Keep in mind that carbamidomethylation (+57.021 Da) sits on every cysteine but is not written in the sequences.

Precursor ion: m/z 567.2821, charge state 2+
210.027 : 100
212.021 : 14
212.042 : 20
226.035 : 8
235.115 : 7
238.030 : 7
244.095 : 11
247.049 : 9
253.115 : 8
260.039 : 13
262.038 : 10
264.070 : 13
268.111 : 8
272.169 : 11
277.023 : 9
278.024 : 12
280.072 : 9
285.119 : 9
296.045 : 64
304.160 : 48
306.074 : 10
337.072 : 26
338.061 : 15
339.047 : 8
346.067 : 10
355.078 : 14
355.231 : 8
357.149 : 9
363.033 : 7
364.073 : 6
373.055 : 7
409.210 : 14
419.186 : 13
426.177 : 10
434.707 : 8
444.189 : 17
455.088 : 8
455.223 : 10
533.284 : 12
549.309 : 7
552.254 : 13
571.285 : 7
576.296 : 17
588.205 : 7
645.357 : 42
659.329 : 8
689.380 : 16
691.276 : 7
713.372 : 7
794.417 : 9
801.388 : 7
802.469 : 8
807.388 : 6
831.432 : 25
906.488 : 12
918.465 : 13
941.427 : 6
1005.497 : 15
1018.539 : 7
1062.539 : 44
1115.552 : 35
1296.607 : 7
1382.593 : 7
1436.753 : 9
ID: QSSWILDER 99%
PTMs: none
Chemical formula: C49H76N14O17
Share of listed intensity explained: 18%
From protein: Steryl acetyl hydrolase 1 (SAY1, P53324)
Protein positions: 91-99
Protein's organism: Saccharomyces cerevisiae
Neutral mass: 1132.550 Da
Stretches of unproven order: E8-R9
Ions assigned: 304.160: y2 | 645.357: y5 | 831.432: y6 | 1005.497: y8 | 419.186: y3 | 918.465: y7 | 285.119: b3-H2O | 941.427: b8-H2O

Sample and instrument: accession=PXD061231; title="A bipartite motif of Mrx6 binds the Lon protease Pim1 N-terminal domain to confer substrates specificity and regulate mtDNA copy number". Origin (species): Saccharomyces cerevisiae. Sample details: material: mitochondria. Proteins were proteolysed with trypsin. Which instrument? impact II. Note that fragments of known charge are reported as if singly charged.